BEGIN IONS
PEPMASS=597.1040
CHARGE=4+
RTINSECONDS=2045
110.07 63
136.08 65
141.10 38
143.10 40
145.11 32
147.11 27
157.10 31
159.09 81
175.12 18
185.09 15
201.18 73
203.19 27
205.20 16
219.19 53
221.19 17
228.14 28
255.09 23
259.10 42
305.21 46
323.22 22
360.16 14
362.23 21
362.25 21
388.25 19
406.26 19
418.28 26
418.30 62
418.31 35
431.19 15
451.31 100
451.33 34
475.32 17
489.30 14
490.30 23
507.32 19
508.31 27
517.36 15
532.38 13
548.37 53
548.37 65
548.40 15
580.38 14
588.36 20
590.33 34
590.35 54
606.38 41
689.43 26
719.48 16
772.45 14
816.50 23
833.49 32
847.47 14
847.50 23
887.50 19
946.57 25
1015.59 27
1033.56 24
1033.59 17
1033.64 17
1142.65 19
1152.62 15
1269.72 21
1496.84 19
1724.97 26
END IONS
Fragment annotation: 451.31 = y1 +K[iTRAQ8plex], 548.37 = y2 +P, 362.23 = b1 +[iTRAQ8plex]-G, 475.32 = b2 +L, 590.35 = b3 +D, 689.43 = b4 +V, 847.47 = b6 +TG, 946.57 = b7 +V, 1033.59 = b8 +S, 1269.72 = b10 +HV, 1496.84 = b12 +IN, 1724.97 = b14 +LD, 772.45 = b5-H2O, 1015.59 = b8-H2O, 1152.62 = b9-H2O, 110.07 = H immonium, 305.21 = cleaved tag
Peptide call: [iTRAQ8plex]-GLDVTGVSHVINLDLPK[iTRAQ8plex], near certain
PTMs: an iTRAQ 8-plex tag on the N-terminus and an iTRAQ 8-plex tag on K17; Error: -0.8 ppm; Bonds covered: 12 of 16; Neutral mass: 2384.387 Da; Residues the ladder does not order: T5-G6, H9-V10, I11-N12, L13-D14

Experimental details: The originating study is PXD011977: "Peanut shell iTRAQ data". Sample source (organism): Arachis hypogaea. The enzyme used for digestion was trypsin. MS instrument: TripleTOF 5600.